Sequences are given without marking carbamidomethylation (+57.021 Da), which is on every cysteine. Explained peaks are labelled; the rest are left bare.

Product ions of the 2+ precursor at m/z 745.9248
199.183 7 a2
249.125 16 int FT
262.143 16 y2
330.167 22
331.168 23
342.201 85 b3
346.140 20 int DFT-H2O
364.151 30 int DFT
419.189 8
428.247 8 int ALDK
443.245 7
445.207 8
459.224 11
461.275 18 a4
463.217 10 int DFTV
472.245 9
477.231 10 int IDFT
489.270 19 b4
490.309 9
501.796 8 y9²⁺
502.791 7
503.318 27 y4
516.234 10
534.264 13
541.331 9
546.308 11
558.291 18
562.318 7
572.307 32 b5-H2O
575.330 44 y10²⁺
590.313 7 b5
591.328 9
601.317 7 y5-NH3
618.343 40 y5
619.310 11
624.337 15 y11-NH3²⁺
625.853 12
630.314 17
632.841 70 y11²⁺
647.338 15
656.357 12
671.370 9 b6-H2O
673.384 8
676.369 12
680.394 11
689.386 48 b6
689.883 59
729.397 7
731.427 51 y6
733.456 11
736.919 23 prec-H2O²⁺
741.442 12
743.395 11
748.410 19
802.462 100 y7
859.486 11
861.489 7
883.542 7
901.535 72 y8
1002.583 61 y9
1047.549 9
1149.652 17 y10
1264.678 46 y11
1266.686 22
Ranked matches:
1. LIDFTVALDKLDK 99%
PTMs: none
Formula: C69H115N15O21
Monoisotopic mass: 1489.8392 Da
Intensity explained: 67%
Backbone bonds with an ion: 9 of 12
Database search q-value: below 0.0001
Precursor neutral mass: 1489.835 Da
Residues the ladder does not order: K10-L11, D12-K13

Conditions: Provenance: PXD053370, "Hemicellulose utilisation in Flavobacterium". Taxon: Flavobacterium sp. F52. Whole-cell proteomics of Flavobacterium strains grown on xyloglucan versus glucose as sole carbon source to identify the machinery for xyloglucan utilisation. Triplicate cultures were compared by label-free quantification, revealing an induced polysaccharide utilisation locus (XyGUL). Sample conditions: material: whole cells; medium: minimal A medium with glucose. The proteins underwent trypsin digestion. Instrument: Orbitrap Fusion.